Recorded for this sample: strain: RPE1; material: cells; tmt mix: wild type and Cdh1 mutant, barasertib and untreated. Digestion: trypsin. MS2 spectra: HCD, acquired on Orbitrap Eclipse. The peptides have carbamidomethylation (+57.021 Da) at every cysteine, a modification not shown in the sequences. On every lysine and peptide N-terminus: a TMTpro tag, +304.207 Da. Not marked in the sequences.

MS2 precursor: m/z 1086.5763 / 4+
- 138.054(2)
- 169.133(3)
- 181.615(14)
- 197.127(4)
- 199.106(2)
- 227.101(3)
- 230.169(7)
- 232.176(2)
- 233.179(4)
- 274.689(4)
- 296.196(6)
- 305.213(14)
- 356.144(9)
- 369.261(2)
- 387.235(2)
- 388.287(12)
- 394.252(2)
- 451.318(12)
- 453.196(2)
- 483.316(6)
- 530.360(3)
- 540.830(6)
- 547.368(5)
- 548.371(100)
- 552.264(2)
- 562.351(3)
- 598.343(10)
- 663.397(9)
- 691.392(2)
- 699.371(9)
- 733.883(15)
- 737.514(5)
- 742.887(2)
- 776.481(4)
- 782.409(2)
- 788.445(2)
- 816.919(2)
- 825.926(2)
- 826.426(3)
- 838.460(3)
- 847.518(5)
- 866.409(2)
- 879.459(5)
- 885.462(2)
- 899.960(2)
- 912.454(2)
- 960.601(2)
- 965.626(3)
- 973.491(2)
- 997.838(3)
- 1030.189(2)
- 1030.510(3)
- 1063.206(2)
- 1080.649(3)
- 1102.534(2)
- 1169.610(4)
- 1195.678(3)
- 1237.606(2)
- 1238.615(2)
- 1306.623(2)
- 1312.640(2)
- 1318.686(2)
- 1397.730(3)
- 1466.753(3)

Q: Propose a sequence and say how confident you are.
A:
- KLDDDSDS(+79.97)PSFFEEKPEEPVVLALDPK (confidence 0.95)

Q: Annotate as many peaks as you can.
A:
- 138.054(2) n/a
- 169.133(3) internal-PV-CO
- 181.615(14) n/a
- 197.127(4) internal-PV
- 199.106(2) internal-PE-CO
- 227.101(3) internal-PE
- 230.169(7) n/a
- 232.176(2) n/a
- 233.179(4) n/a
- 274.689(4) y2++
- 296.196(6) internal-PVV
- 305.213(14) whole tag
- 356.144(9) internal-PEE
- 369.261(2) b1++
- 387.235(2) n/a
- 388.287(12) n/a
- 394.252(2) n/a
- 451.318(12) y1
- 453.196(2) internal-PEEP
- 483.316(6) b3++
- 530.360(3) y2-H2O
- 540.830(6) b4++
- 547.368(5) n/a
- 548.371(100) y2
- 552.264(2) internal-PEEPV
- 562.351(3) internal-EK
- 598.343(10) b5++
- 663.397(9) y3
- 691.392(2) internal-EEK
- 699.371(9) b7++
- 733.883(15) b8-H3PO4++
- 737.514(5) b1
- 742.887(2) n/a
- 776.481(4) y4
- 782.409(2) b9-H3PO4++
- 788.445(2) internal-EEKP
- 816.919(2) n/a
- 825.926(2) b10-H3PO4++
- 826.426(3) b10-H3PO4++ iso1
- 838.460(3) internal-FEEK
- 847.518(5) y5
- 866.409(2) n/a
- 879.459(5) n/a
- 885.462(2) n/a
- 899.960(2) n/a
- 912.454(2) n/a
- 960.601(2) y6
- 965.626(3) b3
- 973.491(2) n/a
- 997.838(3) n/a
- 1030.189(2) n/a
- 1030.510(3) n/a
- 1063.206(2) n/a
- 1080.649(3) b4
- 1102.534(2) n/a
- 1169.610(4) n/a
- 1195.678(3) b5
- 1237.606(2) n/a
- 1238.615(2) n/a
- 1306.623(2) n/a
- 1312.640(2) n/a
- 1318.686(2) n/a
- 1397.730(3) b7
- 1466.753(3) b8-H3PO4

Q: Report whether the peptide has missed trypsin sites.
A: missed=1; after K1.